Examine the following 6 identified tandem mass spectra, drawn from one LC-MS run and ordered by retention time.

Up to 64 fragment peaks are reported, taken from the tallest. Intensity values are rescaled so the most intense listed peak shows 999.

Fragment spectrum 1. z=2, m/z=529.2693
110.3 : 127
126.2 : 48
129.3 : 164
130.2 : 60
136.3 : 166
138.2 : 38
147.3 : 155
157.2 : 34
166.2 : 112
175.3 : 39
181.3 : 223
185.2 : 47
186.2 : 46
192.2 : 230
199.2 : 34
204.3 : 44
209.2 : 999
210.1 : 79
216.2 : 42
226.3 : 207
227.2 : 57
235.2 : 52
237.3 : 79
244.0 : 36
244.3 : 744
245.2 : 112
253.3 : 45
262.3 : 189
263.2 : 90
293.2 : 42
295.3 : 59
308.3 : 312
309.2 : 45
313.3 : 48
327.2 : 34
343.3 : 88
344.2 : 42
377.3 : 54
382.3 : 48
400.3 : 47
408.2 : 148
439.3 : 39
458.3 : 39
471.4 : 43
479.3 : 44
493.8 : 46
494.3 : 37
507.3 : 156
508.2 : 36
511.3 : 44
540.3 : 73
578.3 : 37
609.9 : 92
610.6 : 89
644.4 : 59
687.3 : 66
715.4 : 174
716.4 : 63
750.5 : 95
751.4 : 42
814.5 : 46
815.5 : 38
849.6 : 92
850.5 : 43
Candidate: AHVYEDVPK (prob. 0.99)
Matched intensity: 58%; Bonds covered: 8 of 8; Species: Apis mellifera
Interpreted peaks: 209.2 b2, 244.3 y2, 308.3 b3, 192.2 b2-NH3, 181.3 a2, 226.3 y2-H2O, 715.4 b6, 136.3 immonium Y, 147.3 y1, 110.3 immonium H, 750.5 y6, 849.6 y7, 343.3 y3, 716.4 b6 isotope, 814.5 b7, 493.8 y8²⁺, 850.5 y7 isotope, 471.4 b4, 751.4 y6 isotope, 458.3 y4

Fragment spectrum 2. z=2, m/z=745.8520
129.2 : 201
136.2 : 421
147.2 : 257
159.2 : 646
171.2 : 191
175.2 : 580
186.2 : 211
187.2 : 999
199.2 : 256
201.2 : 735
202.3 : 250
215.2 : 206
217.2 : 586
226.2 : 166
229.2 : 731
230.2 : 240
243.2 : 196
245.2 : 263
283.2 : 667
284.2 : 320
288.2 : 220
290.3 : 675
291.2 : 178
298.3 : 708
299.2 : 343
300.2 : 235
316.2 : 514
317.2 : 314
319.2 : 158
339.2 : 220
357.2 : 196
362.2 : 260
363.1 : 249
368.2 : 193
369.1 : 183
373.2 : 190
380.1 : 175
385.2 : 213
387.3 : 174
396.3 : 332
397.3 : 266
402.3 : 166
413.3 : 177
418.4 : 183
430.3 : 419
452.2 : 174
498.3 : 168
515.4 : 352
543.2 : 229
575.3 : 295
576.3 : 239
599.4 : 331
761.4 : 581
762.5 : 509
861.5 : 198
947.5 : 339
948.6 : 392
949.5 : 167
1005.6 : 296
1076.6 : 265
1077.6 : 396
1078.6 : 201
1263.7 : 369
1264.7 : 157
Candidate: VESVESVGEGIDDR (prob. 0.99)
Matched intensity: 28%; Bonds covered: 8 of 13; Species: Apis mellifera
Interpreted peaks: 201.2 a2, 229.2 b2, 298.3 b3-H2O, 290.3 y2, 761.4 y7, 175.2 y1, 316.2 b3, 947.5 y9, 575.3 y5, 1076.6 y10, 288.2 a3, 387.3 a4 or y3-H2O

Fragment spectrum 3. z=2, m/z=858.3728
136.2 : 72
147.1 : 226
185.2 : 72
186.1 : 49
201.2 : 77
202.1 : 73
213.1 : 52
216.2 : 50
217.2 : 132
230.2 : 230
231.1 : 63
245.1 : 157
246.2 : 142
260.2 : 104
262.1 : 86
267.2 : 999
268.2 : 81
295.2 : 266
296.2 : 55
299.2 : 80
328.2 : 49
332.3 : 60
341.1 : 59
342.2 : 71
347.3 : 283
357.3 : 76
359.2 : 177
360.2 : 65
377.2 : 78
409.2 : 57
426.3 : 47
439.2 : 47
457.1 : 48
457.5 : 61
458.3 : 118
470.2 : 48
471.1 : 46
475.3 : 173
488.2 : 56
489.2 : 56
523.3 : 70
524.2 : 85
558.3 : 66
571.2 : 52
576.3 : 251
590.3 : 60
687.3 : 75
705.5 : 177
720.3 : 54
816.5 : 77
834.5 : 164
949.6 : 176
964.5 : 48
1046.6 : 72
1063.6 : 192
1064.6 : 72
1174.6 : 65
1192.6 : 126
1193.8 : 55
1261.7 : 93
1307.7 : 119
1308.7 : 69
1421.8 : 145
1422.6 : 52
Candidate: FFNDENDEETQSLK (prob. 0.99)
Matched intensity: 59%; Bonds covered: 11 of 13; Species: Apis mellifera
Interpreted peaks: 267.2 a2, 347.3 y3, 295.2 b2, 576.3 y5, 147.1 y1, 1063.6 y9, 705.5 y6, 949.6 y8, 475.3 y4 or y8²⁺, 834.5 y7, 1421.8 y12, 1192.6 y10, 1307.7 y11, 458.3 y4-NH3, 260.2 y2, 524.2 b4, 816.5 y7-H2O, 1046.6 y9-NH3, 1064.6 y9 isotope, 523.3 y9-H2O²⁺, 1308.7 y11 isotope, 1174.6 y10-H2O, 457.5 y4-H2O, 409.2 b3, 1193.8 y10 isotope, 1422.6 y12 isotope

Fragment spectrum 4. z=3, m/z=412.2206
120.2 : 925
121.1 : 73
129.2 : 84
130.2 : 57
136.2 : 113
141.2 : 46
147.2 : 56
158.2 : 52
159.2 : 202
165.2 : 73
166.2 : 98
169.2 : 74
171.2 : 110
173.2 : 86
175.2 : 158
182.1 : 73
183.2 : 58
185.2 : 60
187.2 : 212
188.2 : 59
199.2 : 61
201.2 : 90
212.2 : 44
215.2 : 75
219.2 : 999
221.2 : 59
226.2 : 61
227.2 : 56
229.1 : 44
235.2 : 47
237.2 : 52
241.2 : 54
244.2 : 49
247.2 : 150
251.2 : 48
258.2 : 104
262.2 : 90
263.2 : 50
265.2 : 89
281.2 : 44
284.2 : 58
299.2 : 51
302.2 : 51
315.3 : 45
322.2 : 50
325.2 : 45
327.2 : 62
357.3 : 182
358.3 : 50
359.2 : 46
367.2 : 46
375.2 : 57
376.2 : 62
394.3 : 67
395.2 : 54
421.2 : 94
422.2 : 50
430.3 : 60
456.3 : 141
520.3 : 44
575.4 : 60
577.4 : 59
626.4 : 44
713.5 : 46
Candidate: DAGTISGLVVM[+15.9949]R (prob. 0.90)
Matched intensity: 14%; Bonds covered: 7 of 11; Species: Apis mellifera
Interpreted peaks: 187.2 b2, 159.2 a2, 175.2 y1, 421.2 y3, 173.2 b4²⁺, 322.2 y2, 244.2 b3, 520.3 y4

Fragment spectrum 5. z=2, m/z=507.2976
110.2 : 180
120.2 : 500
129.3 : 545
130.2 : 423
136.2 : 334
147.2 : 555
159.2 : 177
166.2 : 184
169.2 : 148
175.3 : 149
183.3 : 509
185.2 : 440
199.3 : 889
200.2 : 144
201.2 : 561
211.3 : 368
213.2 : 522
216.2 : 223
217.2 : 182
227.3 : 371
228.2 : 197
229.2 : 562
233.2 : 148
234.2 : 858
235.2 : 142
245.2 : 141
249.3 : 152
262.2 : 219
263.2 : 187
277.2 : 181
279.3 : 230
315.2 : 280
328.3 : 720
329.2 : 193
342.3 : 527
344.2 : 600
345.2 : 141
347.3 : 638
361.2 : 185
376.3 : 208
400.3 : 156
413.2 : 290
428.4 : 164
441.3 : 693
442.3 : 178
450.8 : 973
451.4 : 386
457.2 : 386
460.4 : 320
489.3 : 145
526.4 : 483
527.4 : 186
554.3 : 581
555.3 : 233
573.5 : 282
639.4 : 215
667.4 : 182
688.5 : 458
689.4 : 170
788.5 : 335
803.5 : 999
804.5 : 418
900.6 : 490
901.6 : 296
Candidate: LPDDLLLSK (prob. 0.99)
Matched intensity: 43%; Bonds covered: 8 of 8; Species: Apis mellifera
Interpreted peaks: 803.5 y7, 450.8 y8²⁺, 234.2 y2, 441.3 b4, 347.3 y3, 554.3 b5, 147.2 y1, 183.3 a2, 900.6 y8, 688.5 y6, 804.5 y7 isotope, 211.3 b2, 460.4 y4, 901.6 y8 isotope, 413.2 a4, 573.5 y5, 555.3 b5 isotope, 216.2 y2-H2O, 639.4 a6, 667.4 b6, 442.3 b4 isotope, 689.4 y6 isotope

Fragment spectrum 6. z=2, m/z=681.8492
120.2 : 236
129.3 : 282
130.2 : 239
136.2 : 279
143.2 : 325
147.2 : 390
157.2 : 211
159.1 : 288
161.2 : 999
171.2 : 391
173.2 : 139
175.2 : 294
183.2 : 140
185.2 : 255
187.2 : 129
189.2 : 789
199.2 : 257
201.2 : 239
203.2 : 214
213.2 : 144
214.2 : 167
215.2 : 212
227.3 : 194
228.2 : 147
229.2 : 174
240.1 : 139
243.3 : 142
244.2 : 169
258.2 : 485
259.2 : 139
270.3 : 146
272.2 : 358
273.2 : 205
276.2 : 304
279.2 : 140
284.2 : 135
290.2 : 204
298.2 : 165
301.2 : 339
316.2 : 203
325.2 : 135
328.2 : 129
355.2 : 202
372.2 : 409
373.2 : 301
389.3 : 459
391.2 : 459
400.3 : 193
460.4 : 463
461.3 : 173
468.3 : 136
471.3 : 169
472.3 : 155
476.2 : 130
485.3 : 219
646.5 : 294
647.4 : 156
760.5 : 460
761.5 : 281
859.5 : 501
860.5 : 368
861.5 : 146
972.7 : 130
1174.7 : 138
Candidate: TSSDIVNWALEK (prob. 0.99)
Matched intensity: 46%; Bonds covered: 8 of 11; Species: Apis mellifera
Interpreted peaks: 161.2 a2, 189.2 b2, 859.5 y7, 258.2 b3-H2O, 460.4 y4, 760.5 y6, 389.3 y3, 391.2 b4, 171.2 b2-H2O, 147.2 y1, 276.2 y2 or b3, 646.5 y5, 159.1 immonium W, 129.3 y1-H2O, 761.5 y6 isotope, 461.3 y4 isotope, 647.4 y5 isotope, 1174.7 y10, 972.7 y8, 476.2 a5

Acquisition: The origin of the sample is Apis mellifera. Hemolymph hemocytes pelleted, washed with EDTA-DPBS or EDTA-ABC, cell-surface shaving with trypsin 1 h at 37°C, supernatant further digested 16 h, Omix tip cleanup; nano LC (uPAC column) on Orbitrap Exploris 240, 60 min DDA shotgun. The sample: material: hemocytes; extract: cell-surface tryptic shaving peptides. Proteins were cut into peptides with trypsin. Note that the data were acquired on Orbitrap Exploris 240 with HCD fragmentation. Low-resolution MS/MS; allow 0.5 m/z on fragment masses.